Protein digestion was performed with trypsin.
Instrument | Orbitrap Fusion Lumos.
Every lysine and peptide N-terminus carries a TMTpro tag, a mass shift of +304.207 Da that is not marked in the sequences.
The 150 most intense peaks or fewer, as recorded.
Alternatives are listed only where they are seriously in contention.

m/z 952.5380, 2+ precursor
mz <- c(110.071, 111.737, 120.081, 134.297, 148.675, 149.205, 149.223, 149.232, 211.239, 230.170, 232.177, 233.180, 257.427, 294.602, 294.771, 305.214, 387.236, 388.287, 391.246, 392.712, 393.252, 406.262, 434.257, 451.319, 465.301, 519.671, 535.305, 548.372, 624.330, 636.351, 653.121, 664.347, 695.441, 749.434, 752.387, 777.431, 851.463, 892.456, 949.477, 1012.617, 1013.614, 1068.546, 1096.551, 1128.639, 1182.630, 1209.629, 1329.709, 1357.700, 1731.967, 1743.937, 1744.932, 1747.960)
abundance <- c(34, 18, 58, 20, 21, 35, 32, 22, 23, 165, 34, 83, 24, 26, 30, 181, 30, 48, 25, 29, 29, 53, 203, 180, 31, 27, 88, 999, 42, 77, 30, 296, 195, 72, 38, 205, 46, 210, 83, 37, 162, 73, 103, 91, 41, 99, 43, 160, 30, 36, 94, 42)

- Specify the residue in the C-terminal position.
  Lysine, symbol K.

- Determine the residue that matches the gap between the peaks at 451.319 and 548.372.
  Subtraction gives 97.053, which matches the residue mass of proline (P) (97.053).

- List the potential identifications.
  ETEIN[+0.9840]GFLFPK (confident, 99%)

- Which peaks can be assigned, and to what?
  - imm. F, 120.081
- whole tag, 305.214
- a1, 406.262
- b1, 434.257
- y1, 451.319
- b2, 535.305
- y2, 548.372
- a3, 636.351
- b3, 664.347
- y3, 695.441
- a4, 749.434
- b4, 777.431
- b5, 892.456
- b6, 949.477
- y6, 1012.617
- a7, 1068.546
- b7, 1096.551
- b8, 1209.629